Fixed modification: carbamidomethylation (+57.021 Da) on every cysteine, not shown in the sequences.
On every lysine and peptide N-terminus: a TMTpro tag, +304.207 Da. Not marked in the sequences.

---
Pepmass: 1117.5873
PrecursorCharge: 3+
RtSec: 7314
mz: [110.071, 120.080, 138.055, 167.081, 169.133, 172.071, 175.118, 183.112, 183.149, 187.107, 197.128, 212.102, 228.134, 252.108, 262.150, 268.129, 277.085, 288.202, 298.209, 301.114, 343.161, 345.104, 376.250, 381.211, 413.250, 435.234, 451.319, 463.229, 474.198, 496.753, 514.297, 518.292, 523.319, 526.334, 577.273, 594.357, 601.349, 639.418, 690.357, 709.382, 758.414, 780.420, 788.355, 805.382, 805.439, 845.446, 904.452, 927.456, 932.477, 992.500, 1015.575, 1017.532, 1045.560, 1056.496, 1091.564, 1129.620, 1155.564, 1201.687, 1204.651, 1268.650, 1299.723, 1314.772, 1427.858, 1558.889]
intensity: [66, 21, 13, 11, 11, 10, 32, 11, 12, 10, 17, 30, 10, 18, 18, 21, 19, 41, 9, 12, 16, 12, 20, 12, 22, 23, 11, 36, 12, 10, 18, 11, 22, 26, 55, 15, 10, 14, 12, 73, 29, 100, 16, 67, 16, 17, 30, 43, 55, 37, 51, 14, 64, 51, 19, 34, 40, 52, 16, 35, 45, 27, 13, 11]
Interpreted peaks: 120.08 -> imm F, 175.12 -> y1, 288.20 -> y2, 376.25 -> b1, 518.29 -> y4, 523.32 -> b2, 594.36 -> b3, 709.38 -> b4, 780.42 -> b5, 805.44 -> y7, 927.46 -> b6, 992.50 -> y28+++, 1015.58 -> y9, 1056.50 -> b7, 1091.56 -> b8-CH4SO, 1129.62 -> y10, 1155.56 -> b8, 1204.65 -> b9-CH4SO, 1268.65 -> b9, 1299.72 -> y12
Possible peptides:
- AFADAM(ox)EVIPSTLAENAGLNPISTVTELR	99%
Modifications: oxidation on M6 | Chemical formula: C140[13C]7H241N35[15N]2O49S | Precursor mass error: +0.0 ppm | Explained intensity: 42% | Bonds covered: 16 of 28 | Protein match: T-complex protein 1 subunit delta (Cct4, P80315) | Precursor neutral mass: 3349.740 Da

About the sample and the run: The analysed material came from Mus musculus. Recorded for this sample: material: chondrocytes; extract: total protein (unenriched); fraction: 03. The proteins underwent trypsin digestion. Acquisition instrument: Orbitrap Fusion Lumos.